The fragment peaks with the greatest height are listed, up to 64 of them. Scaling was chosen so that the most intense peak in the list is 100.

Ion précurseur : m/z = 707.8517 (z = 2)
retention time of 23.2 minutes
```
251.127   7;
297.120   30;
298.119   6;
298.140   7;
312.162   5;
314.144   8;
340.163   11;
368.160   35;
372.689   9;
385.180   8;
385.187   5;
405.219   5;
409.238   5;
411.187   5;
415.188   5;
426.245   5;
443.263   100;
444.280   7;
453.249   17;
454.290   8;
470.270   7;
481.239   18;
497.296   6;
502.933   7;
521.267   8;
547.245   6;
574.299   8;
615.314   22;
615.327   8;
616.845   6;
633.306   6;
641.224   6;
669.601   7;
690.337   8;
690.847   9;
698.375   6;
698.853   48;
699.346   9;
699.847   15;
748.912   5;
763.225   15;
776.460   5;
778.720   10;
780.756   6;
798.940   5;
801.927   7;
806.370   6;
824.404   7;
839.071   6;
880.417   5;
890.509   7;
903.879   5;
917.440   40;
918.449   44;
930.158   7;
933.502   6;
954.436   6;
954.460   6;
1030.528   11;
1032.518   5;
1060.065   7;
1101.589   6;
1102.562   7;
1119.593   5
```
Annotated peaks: 443.263 y4; 574.299 y5; 917.440 y8; 1030.528 y9; 615.314 y11++; 314.144 b3; 385.180 b4; 297.120 b3-NH3; 368.160 b4-NH3; 481.239 b5-NH3; 954.436 b9-H2O; 698.853 precursor-H2O++; 699.346 precursor-NH3++; 699.847 precursor-NH3++ M+1; 918.449 y8 M+1
Best candidate: QGQAIDDLMPAQK [99%]
Mods: none | Chemical formula: C59H99N17O21S | Monoisotopic mass: 1413.6922 Da | Share of listed intensity explained: 54% | Backbone bonds with an ion: 6 of 12 | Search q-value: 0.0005 | Taxon: Mus musculus

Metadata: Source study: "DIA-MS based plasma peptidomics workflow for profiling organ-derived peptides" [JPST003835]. Origin (species): Mus musculus. Sample conditions: material: cerebellum; extract: endogenous peptide extract. Peptides analyzed as is, no protease digest. These spectra were measured on timsTOF HT.